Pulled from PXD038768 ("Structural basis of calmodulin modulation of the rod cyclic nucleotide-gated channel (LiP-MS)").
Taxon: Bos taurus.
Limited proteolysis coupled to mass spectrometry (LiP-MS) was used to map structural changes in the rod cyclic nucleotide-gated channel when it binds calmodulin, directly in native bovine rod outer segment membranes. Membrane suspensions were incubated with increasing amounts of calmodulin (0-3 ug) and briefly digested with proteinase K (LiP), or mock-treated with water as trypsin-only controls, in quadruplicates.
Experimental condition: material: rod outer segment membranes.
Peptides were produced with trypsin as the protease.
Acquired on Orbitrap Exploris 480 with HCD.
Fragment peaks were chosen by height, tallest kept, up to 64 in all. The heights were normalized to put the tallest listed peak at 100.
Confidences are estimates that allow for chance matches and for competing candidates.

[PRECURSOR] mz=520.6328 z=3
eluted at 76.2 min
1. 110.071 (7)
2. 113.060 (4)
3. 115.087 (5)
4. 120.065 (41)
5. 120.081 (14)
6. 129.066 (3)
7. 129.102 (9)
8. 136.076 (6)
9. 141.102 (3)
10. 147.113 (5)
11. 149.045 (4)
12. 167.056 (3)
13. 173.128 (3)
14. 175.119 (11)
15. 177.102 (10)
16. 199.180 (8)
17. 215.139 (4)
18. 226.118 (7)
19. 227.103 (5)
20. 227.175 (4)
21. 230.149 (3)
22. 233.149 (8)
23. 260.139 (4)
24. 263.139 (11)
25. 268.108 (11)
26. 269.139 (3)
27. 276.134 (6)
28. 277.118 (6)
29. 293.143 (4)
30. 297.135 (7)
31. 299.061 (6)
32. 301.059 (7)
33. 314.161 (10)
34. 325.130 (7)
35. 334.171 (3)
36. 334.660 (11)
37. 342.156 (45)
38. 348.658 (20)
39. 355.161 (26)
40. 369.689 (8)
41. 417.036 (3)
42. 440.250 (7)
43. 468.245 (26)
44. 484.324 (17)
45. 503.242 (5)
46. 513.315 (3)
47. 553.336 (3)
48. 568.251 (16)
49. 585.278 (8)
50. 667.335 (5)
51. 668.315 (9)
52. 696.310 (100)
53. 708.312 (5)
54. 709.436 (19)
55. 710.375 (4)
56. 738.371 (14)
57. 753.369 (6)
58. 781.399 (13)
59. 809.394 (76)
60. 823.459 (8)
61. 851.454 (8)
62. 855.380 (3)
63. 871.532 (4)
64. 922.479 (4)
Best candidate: HRLEMALPQPVIR
Match confidence: 60%
Not ruled out: none close
Observed mass: 1558.877 Da
Fragment ions: y(6) at 709.44; y(4) at 484.32; b(6) at 738.37; y(1) at 175.12; b(6)(2+) at 369.69; b(7) at 851.45; a(7) at 823.46; imm H at 110.07; b(5) at 667.34; b(4)-NH3(2+) at 260.14; a(6) at 710.38; b(5)(2+) at 334.17